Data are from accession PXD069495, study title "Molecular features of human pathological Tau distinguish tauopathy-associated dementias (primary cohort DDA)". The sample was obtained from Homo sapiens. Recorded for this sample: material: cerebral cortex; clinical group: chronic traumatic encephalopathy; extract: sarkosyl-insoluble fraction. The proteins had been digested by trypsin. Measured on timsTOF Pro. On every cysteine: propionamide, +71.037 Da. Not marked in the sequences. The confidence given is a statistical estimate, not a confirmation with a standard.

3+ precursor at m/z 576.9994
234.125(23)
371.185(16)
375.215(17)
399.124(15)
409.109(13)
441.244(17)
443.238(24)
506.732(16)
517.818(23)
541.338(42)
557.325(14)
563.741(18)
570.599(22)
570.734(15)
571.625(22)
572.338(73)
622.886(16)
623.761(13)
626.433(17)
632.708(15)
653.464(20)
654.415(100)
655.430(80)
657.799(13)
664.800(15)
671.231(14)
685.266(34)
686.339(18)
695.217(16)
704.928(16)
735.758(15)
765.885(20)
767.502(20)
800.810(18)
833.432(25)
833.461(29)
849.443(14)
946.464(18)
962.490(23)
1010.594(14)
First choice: KLIDALIENFLQPSK
Confidence: strong
Close rivals: n/a
Chemical formula: C80H133N19O23
Precursor error: -3.4 ppm
Intensity explained: 33%
Cleavages seen: 6 of 14
Protein: Glucose 1,6-bisphosphate synthase (PGM2L1, Q6PCE3)
Taxon: Homo sapiens
Residues whose order the peaks leave open: K1-A5, L11-K15
Ions assigned: y4-H2O (441.24); b5 (541.34); y5 (572.34); b6 (654.42); b7 (767.50); y7 (833.46); y8 (962.49); b9 (1010.59)